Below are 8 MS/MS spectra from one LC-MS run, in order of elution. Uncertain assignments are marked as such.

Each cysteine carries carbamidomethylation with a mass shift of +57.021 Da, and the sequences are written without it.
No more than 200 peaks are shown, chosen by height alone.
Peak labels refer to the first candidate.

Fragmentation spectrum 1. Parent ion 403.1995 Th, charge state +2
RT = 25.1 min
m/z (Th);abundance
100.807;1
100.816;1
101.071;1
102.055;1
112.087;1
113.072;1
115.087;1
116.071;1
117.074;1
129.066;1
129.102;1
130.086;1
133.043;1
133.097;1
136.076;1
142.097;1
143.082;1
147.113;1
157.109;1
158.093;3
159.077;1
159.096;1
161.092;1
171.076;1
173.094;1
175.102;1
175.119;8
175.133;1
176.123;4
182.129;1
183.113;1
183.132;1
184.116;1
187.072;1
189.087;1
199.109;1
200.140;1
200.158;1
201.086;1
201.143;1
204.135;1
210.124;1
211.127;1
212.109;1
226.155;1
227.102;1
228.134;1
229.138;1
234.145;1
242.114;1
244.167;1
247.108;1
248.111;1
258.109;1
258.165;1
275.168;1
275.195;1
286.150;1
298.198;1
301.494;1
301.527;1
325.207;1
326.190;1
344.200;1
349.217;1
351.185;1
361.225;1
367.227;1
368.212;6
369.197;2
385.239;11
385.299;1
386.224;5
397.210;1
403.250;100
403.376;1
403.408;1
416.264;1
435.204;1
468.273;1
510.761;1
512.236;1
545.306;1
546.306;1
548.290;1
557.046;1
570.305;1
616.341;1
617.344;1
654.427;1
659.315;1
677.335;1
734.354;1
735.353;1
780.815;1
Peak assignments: 147.113 y1+ +K, 204.135 y2+ +G, 275.168 y3+ +A, 435.204 y4+ +C, 548.290 y5+ +L, 677.335 y6+ +E, 734.354 y7+ +G, 129.066 b2+ +AG, 258.109 b3+ +E, 129.102 y1-H2O+, 130.086 y1-NH3+, 659.315 y6-H2O+, 101.071 a2+, 102.055 immonium E, 133.043 immonium C(cam), 735.353 y7+ isotope
ID: AGELCAGK
Posterior probability: 90%
Modifications: only the fixed ones
Molecular formula: C32H56N10O12S
Precursor mass error: +5.5 ppm
Protein match: Vinculin (VCL, P12003)
Residues whose order the peaks leave open: none

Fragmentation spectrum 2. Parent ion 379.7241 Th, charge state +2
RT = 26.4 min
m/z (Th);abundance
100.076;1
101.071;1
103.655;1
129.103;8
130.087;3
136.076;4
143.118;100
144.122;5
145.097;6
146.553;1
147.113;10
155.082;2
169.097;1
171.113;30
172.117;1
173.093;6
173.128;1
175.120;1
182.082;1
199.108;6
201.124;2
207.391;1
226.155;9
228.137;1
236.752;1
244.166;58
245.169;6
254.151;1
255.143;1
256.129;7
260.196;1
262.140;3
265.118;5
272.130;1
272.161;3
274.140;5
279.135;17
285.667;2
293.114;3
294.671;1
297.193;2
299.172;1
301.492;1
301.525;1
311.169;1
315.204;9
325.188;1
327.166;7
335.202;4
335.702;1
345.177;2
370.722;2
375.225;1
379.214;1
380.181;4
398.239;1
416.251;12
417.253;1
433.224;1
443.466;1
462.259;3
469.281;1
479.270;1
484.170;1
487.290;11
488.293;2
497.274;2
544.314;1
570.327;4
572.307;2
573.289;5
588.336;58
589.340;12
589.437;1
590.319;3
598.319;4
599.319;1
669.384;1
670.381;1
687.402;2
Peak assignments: 147.113 y1+ +K, 244.166 y2+ +P, 315.204 y3+ +A, 416.251 y4+ +T, 487.290 y5+ +A, 588.336 y6+ +T, 294.671 y6++, 687.402 y7+ +V, 171.113 b2+ +AV, 272.161 b3+ +T, 129.103 y1-H2O+, 130.087 y1-NH3+, 226.155 y2-H2O+, 297.193 y3-H2O+, 398.239 y4-H2O+, 469.281 y5-H2O+, 570.327 y6-H2O+, 285.667 y6-H2O++, 335.202 y7-H2O++, 254.151 b3-H2O+, 325.188 b4-H2O+, 497.274 b6-H2O+, 143.118 a2+, 370.722 p-H2O++, 145.097 TA-CO internal, 155.082 TA-H2O internal, 169.097 AP internal, 173.093 TA internal, 173.128 VT-CO internal, 201.124 VT internal, 256.129 TAT-H2O internal, 274.140 TAT internal, 345.177 TATA internal, 144.122 a2+ isotope, 172.117 b2+ isotope, 245.169 y2+ isotope, 335.702 y7-H2O++ isotope, 417.253 y4+ isotope, 488.293 y5+ isotope, 589.340 y6+ isotope
ID: AVTATAPK
Posterior probability: 99%
Modifications: none
Molecular formula: C33H59N9O11
Precursor mass error: +0.3 ppm
Protein match: High molecular mass nuclear antigen (O57580)
Residues whose order the peaks leave open: none

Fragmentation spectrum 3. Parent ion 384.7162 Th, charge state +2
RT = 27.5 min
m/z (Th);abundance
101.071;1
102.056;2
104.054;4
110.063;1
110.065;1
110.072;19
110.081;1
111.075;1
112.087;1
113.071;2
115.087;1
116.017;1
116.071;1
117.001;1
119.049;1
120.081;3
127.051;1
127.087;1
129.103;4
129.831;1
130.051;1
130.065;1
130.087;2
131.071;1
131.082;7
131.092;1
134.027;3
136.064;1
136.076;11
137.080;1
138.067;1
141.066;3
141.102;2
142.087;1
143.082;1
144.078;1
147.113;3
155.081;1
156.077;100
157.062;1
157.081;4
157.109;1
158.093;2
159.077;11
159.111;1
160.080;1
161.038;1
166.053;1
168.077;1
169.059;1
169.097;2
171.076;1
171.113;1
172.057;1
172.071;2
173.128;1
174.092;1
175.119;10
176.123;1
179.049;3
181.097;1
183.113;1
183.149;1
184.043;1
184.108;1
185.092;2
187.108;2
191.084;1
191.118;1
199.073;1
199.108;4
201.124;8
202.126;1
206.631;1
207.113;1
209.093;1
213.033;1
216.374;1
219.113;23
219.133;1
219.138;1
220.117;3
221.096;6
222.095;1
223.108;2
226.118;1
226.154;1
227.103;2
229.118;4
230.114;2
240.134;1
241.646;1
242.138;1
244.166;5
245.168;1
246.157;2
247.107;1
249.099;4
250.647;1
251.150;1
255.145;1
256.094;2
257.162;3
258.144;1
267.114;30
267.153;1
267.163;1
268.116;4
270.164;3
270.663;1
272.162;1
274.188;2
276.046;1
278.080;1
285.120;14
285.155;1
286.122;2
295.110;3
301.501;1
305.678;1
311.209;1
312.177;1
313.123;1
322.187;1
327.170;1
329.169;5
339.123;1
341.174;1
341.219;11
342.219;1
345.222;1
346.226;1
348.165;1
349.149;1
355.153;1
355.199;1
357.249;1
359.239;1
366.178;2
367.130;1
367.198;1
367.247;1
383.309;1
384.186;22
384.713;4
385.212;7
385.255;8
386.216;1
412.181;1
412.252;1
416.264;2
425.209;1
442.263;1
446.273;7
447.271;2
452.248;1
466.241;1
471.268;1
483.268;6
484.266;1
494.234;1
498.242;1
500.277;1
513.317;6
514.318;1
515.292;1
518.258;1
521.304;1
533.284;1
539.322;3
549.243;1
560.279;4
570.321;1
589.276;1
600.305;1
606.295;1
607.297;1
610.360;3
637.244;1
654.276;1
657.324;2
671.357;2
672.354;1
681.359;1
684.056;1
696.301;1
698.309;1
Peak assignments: 147.113 y1+ +K, 244.166 y2+ +P, 341.219 y3+ +P, 442.263 y4+ +T, 539.322 y5+ +P, 270.164 y5++, 610.360 y6+ +A, 305.678 y6++, 159.077 b2+ +SA, 230.114 b3+ +A, 327.170 b4+ +P, 129.103 y1-H2O+, 130.087 y1-NH3+, 226.154 y2-H2O+, 521.304 y5-H2O+, 141.066 b2-H2O+, 131.082 a2+, 131.092 y1-NH3+ isotope, 160.080 b2+ isotope, 245.168 y2+ isotope, 270.663 y5++ isotope, 342.219 y3+ isotope
ID: SAAPTPPK
Posterior probability: 85%
Modifications: none
Molecular formula: C34H57N9O11
Precursor mass error: +0.1 ppm
Residues whose order the peaks leave open: S1-A2

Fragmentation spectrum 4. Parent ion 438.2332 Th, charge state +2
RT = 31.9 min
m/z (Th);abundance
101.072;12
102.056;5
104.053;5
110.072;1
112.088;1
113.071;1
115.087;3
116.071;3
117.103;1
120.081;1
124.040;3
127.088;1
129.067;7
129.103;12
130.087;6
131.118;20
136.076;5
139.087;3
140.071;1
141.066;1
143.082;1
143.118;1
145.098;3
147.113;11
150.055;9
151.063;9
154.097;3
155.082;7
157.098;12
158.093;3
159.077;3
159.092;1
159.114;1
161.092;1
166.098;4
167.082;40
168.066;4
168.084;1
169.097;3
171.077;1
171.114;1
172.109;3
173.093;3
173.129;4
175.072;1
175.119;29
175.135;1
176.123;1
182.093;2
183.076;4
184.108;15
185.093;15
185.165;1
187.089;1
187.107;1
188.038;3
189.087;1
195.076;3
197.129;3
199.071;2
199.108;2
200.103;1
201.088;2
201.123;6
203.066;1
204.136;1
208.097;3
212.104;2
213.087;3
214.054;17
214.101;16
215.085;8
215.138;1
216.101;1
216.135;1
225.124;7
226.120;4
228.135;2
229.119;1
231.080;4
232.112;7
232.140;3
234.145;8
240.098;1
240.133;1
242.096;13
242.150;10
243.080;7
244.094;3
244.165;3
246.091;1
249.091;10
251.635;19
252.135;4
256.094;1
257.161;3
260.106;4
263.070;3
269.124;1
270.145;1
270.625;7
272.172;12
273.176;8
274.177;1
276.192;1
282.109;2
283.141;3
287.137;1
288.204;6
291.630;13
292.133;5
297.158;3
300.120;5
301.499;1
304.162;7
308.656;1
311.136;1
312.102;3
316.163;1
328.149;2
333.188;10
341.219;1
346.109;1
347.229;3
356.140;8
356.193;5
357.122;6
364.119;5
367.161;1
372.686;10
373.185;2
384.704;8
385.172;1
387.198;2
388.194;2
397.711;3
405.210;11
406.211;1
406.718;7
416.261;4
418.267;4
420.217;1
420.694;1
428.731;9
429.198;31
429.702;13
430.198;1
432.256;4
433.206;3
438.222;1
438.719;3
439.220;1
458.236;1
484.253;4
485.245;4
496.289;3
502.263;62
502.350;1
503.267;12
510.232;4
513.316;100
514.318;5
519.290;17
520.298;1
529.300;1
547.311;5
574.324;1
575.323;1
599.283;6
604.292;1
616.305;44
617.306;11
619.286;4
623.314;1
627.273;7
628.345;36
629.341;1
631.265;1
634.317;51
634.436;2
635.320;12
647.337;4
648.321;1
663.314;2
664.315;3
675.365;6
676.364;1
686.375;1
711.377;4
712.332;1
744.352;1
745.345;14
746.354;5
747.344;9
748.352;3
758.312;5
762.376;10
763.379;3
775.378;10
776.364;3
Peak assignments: 175.119 y1+ +R, 232.140 y2+ +G, 333.188 y3+ +T, 432.256 y4+ +V, 519.290 y5+ +S, 634.317 y6+ +D, 762.376 y7+ +Q, 242.150 b2+ +LQ, 158.093 y1-NH3+, 316.163 y3-NH3+, 502.263 y5-NH3+, 251.635 y5-NH3++, 616.305 y6-H2O+, 308.656 y6-H2O++, 745.345 y7-NH3+, 372.686 y7-H2O++, 225.124 b2-NH3+, 101.072 immonium Q, 112.088 immonium R-NH3, 176.123 y1+ isotope, 252.135 y5-NH3++ isotope, 373.185 y7-H2O++ isotope, 503.267 y5-NH3+ isotope, 520.298 y5+ isotope, 617.306 y6-H2O+ isotope, 635.320 y6+ isotope, 746.354 y7-NH3+ isotope, 763.379 y7+ isotope
ID: LQDSVTGR
Posterior probability: 99%
Modifications: none
Molecular formula: C35H62N12O14
Precursor mass error: +1.1 ppm
Protein match: TNF receptor-associated factor (TRAF1, A0A8V1ACN0)
Residues whose order the peaks leave open: none

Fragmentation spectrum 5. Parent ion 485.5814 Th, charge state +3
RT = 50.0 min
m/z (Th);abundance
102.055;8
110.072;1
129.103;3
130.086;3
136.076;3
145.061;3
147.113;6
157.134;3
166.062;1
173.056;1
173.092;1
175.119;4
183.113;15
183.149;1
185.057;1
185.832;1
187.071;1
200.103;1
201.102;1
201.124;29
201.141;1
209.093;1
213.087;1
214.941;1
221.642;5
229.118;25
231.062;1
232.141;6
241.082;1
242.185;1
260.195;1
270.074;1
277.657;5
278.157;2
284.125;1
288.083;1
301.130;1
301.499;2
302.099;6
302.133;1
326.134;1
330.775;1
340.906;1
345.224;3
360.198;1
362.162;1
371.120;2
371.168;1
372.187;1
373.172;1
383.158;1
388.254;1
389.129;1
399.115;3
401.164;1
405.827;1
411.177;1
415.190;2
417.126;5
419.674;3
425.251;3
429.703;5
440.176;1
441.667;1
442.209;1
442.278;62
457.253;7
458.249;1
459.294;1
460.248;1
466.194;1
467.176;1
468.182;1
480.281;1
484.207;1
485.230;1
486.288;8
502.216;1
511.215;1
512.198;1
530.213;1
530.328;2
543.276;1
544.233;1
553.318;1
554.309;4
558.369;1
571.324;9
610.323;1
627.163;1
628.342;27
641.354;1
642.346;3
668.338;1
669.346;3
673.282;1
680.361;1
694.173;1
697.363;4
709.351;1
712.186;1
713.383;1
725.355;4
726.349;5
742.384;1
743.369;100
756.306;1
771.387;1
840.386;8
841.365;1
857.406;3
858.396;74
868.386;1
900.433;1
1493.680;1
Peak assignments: no assignments
ID: unidentified

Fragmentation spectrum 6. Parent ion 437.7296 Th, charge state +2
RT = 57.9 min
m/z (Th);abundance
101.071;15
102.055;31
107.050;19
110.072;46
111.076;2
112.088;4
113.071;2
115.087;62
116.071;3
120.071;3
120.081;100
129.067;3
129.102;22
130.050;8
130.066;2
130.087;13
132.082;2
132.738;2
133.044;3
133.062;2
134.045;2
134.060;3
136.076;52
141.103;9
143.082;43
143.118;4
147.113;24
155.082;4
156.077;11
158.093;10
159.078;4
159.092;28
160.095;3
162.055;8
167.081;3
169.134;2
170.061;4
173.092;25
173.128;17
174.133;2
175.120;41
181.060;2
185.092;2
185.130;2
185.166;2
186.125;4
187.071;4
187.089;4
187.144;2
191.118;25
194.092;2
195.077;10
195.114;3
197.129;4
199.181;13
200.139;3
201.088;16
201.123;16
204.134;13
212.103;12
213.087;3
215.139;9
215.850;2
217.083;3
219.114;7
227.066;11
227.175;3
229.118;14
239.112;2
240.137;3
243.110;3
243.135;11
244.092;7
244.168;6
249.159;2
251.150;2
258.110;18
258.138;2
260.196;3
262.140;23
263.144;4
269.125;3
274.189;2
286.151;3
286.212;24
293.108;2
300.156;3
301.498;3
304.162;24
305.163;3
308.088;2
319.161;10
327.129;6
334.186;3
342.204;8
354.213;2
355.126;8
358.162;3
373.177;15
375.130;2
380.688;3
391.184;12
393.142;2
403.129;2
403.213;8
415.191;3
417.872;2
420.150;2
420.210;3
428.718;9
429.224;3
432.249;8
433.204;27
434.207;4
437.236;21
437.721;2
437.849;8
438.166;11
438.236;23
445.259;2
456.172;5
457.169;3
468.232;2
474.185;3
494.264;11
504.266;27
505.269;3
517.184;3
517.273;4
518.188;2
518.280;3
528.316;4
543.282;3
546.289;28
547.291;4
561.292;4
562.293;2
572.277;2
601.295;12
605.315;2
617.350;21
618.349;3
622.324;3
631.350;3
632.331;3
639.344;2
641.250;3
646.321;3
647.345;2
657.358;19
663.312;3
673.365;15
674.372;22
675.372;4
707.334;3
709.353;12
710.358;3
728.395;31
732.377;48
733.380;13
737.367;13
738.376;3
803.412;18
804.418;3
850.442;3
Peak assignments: 147.113 y1+ +K, 262.140 y2+ +D, 391.184 y3+ +E, 504.266 y4+ +L, 617.350 y5+ +L, 732.377 y6+ +D, 803.412 y7+ +A, 143.082 b2+ +AA, 258.110 b3+ +D, 129.102 y1-H2O+, 130.087 y1-NH3+, 373.177 y3-H2O+, 115.087 a2+, 300.156 ADL internal, 342.204 DLL internal, 358.162 LED internal, 102.055 immonium E, 263.144 y2+ isotope, 505.269 y4+ isotope, 618.349 y5+ isotope, 733.380 y6+ isotope, 804.418 y7+ isotope
ID: AADLLEDK
Posterior probability: 98%
Modifications: none
Molecular formula: C37H63N9O15
Precursor mass error: +0.3 ppm
Protein match: non-specific serine/threonine protein kinase (ATM, A0A8V0XI18)
Residues whose order the peaks leave open: none

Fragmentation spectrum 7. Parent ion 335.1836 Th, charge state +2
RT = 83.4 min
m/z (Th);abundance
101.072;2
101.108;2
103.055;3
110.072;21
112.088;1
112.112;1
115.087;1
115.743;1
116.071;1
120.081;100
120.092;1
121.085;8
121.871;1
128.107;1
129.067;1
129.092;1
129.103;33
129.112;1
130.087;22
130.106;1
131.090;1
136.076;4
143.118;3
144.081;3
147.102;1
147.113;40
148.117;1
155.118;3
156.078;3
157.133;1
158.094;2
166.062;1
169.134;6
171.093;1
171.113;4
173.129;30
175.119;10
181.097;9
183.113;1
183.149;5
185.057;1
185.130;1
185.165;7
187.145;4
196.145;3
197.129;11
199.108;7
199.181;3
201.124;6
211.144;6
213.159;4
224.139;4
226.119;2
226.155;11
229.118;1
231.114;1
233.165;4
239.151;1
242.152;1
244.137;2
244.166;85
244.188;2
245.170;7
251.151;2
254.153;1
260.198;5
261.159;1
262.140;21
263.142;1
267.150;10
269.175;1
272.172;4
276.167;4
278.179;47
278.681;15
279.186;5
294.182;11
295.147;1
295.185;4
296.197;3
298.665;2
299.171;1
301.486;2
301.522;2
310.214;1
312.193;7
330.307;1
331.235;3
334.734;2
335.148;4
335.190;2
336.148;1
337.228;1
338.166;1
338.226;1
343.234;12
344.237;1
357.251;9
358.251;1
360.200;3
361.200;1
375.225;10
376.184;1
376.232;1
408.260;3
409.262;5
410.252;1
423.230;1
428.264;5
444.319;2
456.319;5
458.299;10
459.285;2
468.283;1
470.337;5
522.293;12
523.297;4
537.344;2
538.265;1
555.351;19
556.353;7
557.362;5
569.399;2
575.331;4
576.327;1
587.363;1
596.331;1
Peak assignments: no assignments
ID: no confident match

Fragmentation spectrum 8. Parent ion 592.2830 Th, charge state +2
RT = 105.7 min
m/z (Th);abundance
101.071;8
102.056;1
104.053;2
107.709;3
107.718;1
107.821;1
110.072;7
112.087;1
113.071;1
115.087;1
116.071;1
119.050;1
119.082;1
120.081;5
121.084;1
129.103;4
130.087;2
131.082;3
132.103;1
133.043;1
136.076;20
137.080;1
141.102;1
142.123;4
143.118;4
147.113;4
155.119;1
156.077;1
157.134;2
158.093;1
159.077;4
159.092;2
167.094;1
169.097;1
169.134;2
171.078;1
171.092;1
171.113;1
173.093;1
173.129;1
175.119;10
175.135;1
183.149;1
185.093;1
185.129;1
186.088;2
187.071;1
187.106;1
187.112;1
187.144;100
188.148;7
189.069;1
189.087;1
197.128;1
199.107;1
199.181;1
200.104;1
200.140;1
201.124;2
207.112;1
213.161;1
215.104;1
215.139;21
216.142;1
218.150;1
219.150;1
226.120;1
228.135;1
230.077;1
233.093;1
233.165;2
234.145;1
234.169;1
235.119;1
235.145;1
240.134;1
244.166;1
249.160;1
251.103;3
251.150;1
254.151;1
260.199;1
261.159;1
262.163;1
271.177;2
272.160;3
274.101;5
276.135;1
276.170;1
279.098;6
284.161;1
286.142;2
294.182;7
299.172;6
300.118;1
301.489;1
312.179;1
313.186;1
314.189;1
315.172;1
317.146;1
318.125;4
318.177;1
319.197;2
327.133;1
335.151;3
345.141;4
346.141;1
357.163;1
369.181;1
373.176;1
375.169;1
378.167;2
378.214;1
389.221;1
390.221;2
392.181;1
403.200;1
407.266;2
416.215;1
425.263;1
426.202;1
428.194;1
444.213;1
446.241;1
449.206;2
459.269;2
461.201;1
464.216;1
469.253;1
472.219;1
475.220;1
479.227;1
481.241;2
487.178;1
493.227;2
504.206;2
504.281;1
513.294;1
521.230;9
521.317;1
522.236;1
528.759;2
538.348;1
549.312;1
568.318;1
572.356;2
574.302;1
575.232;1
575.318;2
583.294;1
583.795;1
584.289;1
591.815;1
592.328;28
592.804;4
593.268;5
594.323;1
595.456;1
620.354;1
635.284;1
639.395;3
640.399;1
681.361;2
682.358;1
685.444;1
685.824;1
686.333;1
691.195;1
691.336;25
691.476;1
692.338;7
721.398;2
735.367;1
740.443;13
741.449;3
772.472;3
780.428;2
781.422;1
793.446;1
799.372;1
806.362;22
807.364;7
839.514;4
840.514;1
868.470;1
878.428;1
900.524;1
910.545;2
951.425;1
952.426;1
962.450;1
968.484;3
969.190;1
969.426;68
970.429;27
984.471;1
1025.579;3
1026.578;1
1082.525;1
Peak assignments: 175.119 y1+ +R, 335.151 y2+ +C, 521.230 y3+ +W, 691.336 y5+ +VA, 806.362 y6+ +D, 969.426 y7+ +Y, 215.139 b2+ +TI, 493.227 b4+ +YD, 158.093 y1-NH3+, 318.125 y2-NH3+, 504.206 y3-NH3+, 197.128 b2-H2O+, 475.220 b4-H2O+, 187.144 a2+, 143.118 VA-CO internal, 171.113 VA internal, 187.106 DV-CO internal, 215.104 DV internal, 251.103 YD-CO internal, 279.098 YD internal, 286.142 DVA internal, 378.167 YDV internal, 392.181 IYD internal, 449.206 YDVA internal, 472.219 DVAW internal, 112.087 immonium R-NH3, 133.043 immonium C(cam), 136.076 immonium Y, 159.092 immonium W, 137.080 immonium Y isotope, 188.148 a2+ isotope, 216.142 b2+ isotope, 522.236 y3+ isotope, 692.338 y5+ isotope, 807.364 y6+ isotope, 970.429 y7+ isotope
ID: TIYDVAWCR
Posterior probability: 95%
Modifications: only the fixed ones
Molecular formula: C53H78N14O15S
Precursor mass error: +1.9 ppm
Protein match: Probable cytosolic iron-sulfur protein assembly protein CIAO1 (CIAO1, A0A8V0ZD81)
Residues whose order the peaks leave open: T1-I2, V5-A6

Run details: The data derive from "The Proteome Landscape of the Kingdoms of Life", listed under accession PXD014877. Experimental condition: organism: Gallus gallus; fraction: high-pH fraction 7. Digested with trypsin. Which instrument and fragmentation? Q Exactive and HCD.